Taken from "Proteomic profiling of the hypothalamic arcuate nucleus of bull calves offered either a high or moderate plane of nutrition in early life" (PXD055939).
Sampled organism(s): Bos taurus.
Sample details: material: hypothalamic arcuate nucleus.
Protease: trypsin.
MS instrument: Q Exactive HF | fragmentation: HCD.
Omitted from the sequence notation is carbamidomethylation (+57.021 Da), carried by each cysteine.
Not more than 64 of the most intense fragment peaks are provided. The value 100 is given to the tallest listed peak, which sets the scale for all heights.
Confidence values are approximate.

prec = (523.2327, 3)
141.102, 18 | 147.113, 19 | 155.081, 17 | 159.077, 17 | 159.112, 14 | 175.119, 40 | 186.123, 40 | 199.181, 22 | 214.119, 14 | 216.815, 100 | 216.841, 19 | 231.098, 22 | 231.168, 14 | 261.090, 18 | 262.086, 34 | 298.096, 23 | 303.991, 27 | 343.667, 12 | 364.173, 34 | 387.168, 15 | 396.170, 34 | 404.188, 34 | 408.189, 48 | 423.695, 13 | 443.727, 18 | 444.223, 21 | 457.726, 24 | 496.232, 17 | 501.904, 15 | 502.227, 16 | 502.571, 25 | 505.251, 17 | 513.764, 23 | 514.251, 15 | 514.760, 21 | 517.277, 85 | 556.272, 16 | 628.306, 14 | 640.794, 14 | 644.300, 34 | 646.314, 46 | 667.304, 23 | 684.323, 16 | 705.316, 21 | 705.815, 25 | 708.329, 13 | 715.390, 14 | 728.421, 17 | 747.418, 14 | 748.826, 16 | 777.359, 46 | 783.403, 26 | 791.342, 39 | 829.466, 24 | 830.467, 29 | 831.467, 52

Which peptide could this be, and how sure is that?
ASERAEM(ox)MELNDR [near certain, 99%]

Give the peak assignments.
159.077 → b2
175.119 → y1
387.168 → y3-NH3
396.170 → b7++
404.188 → y3
444.223 → b4
501.904 → parent-CH4SO+++
517.277 → y4
628.306 → y5-H2O
640.794 → y10++
644.300 → b6
646.314 → y5
705.316 → y11++
705.815 → y11++ iso1
748.826 → y12++
777.359 → y6
791.342 → b7

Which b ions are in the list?
b2, b4, b6 and b7.

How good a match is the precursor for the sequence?
theoretical_mz=523.2328; error=-0.2 ppm.